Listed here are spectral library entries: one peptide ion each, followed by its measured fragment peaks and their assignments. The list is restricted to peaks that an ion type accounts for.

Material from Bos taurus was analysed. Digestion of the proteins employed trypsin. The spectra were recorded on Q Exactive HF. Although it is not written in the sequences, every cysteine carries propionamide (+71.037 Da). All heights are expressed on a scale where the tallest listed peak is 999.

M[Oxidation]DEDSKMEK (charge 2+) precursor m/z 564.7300
84.081 | 648 [imm. K-NH3]; 129.102 | 999 [y1-H2O+]; 130.086 | 274 [y1-NH3+]; 147.113 | 620 [y1+]; 199.071 | 279 [b2-CH4SO+]; 258.145 | 163 [y2-H2O+]; 263.069 | 396 [b2+]; 392.113 | 177 [b3+]
532.732 | 483 [p-CH4SO++]; 555.727 | 184 [p-H2O++]; 737.349 | 317 [y6+]; 853.316 | 181 [b7+]; 866.397 | 344 [y7+]; 981.417 | 219 [y8+]
Reliability: 0.99

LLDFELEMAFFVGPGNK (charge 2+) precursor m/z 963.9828
199.180 | 262 [a2+]; 277.119 | 168 [internal FE]; 342.203 | 440 [b3+]; 392.145 | 229 [internal DFE]; 397.220 | 113 [y4-H2O+]; 398.206 | 145 [y4-NH3+]; 415.229 | 480 [y4+]; 455.220 | 160 [y5-NH3+]
472.251 | 999 [y5+]; 571.320 | 394 [y6+]; 718.387 | 485 [y7+]; 865.461 | 384 [y8+]; 936.489 | 336 [y9+]; 1067.537 | 333 [y10+]; 1196.563 | 286 [y11+]; 1309.655 | 214 [y12+]
1438.712 | 159 [y13+]
Reliability: 0.99

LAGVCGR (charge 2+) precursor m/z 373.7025
72.081 | 162 [imm. V]; 86.097 | 999 [imm. L/I]; 101.071 | 36 [internal AG-CO]; 112.087 | 23 [imm. R-NH3]; 129.066 | 27 [internal AG]; 157.133 | 180 [a2+]; 158.092 | 15 [y1-NH3+]; 175.119 | 93 [y1+]
185.128 | 94 [b2+]; 228.135 | 32 [internal AGV]; 242.150 | 18 [b3+]; 317.160 | 15 [y6++]; 389.159 | 16 [y3-NH3+]; 406.185 | 68 [y3+]; 505.258 | 21 [y4+]; 562.275 | 188 [y5+]
633.307 | 107 [y6+]
Reliability: 0.99

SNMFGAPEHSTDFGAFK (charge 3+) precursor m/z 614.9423
129.102 | 464 [y1-H2O+]; 130.086 | 229 [y1-NH3+]; 147.112 | 388 [y1+]; 185.056 | 184 [b2-NH3+]; 202.083 | 999 [b2+]; 226.119 | 107 [internal GAP]; 294.180 | 201 [y2+]; 305.132 | 114 [a3+]
316.098 | 175 [b3-NH3+]; 333.119 | 109 [b3+]; 505.236 | 122 [y9++]; 569.308 | 151 [y5+]; 609.285 | 138 [y11-H2O++]; 618.288 | 612 [y11++]; 682.313 | 455 [y13++]; 755.847 | 207 [y14++]
785.386 | 129 [y7+]; 872.413 | 117 [y8+]; 1009.466 | 131 [y9+]; 1235.554 | 155 [y11+]
Reliability: 0.99

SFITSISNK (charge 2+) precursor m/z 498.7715
74.060 | 42 [imm. T]; 84.081 | 57 [imm. K-NH3]; 86.097 | 999 [imm. L/I]; 87.056 | 49 [imm. N]; 120.081 | 123 [imm. F]; 129.102 | 124 [y1-H2O+]; 130.086 | 32 [y1-NH3+]; 147.112 | 69 [y1+]
187.143 | 34 [internal IT-CO]; 197.128 | 17 [internal IT-H2O]; 201.123 | 33 [internal SI]; 207.113 | 744 [a2+]; 215.139 | 59 [internal IT]; 235.107 | 333 [b2+]; 244.130 | 19 [y2-NH3+]; 261.157 | 60 [y2+]
348.188 | 94 [b3+]; 461.269 | 18 [y4+]; 548.302 | 39 [y5+]; 649.353 | 79 [b6+]; 762.434 | 31 [y7+]
Reliability: 0.99

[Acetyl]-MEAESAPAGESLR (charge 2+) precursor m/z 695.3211
102.055 | 249 [imm. E]; 174.058 | 238 [b1+]; 175.120 | 200 [y1+]; 226.119 | 292 [internal PAG]; 303.101 | 528 [b2+]; 374.138 | 359 [b3+]; 503.185 | 102 [b4+]; 572.206 | 149 [b5-H2O+]
729.387 | 999 [y7+]; 800.425 | 170 [y8+]; 887.449 | 429 [y9+]; 1016.508 | 174 [y10+]
Reliability: 0.99